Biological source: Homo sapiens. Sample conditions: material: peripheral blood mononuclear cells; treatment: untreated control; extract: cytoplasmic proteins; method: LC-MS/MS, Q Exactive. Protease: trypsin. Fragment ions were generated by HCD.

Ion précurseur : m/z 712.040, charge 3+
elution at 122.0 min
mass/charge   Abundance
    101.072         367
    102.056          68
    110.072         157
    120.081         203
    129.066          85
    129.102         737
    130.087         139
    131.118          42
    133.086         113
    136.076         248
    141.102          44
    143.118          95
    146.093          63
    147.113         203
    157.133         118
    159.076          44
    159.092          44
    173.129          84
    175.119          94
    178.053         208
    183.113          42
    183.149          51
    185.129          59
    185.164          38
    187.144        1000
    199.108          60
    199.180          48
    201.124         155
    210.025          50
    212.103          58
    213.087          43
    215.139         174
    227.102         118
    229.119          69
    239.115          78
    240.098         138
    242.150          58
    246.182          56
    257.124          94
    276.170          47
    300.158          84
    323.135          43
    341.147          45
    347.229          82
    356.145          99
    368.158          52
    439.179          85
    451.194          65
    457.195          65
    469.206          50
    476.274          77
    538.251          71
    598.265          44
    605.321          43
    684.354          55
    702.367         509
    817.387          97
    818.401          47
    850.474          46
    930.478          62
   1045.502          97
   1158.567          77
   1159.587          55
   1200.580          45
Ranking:
- TLQQQTFKIDIDPEETVK with an M+1 precursor | highly likely
Matched intensity: 54% | From protein: UV excision repair protein RAD23 homolog B (RAD23B, P54727) | Location: 7-24 | Measured neutral mass: 2133.098 Da (M+1 peak)
Peak annotations:
mz,ion
147.11,y1+
246.18,y2+
347.23,y3+
476.27,y4+
605.32,y5+
702.37,y6+
817.39,y7+
930.48,y8+
1045.50,y9+
215.14,b2+
129.10,y1-H2O+
130.09,y1-NH3+
684.35,y6-H2O+
187.14,a2+
356.15,int PEE
457.20,int PEET
101.07,imm. Q
102.06,imm. E
120.08,imm. F